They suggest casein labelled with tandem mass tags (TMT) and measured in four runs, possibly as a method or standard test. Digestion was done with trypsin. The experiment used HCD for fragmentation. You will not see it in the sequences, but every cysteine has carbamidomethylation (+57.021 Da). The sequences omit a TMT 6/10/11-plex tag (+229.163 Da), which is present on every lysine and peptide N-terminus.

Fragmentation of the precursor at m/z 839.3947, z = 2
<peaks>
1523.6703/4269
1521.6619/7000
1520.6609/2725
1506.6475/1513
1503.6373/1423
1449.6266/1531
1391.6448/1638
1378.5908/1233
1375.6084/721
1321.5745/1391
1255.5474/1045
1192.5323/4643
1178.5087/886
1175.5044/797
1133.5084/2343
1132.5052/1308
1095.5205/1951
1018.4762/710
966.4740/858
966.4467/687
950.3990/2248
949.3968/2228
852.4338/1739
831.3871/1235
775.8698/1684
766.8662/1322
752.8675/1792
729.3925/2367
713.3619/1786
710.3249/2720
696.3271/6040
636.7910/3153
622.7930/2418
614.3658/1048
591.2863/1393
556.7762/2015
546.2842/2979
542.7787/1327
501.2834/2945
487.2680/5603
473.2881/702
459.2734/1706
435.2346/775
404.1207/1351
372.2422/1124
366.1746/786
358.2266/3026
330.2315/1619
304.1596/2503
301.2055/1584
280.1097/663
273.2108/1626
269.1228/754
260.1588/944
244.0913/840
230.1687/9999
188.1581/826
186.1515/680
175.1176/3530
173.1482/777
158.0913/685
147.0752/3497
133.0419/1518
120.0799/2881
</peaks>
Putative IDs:
1. AAEIDCQDIEER (65%)
2. AAEIDCQDLEER (30%)
Observed mass: 1676.775 Da
Peaks accounted for (first sequence): 133.0419 is immonium C(cam), 158.0913 is y1-17, 175.1176 is y1, 230.1687 is intact tag, 273.2108 is a1, 301.2055 is b1, 304.1596 is y2, 372.2422 is b2, 473.2881 is a3, 501.2834 is b3, 546.2842 is y4, 614.3658 is b4, 729.3925 is b5, 949.3968 is y7, 950.3990 is y7 isotope, 1132.5052 is b8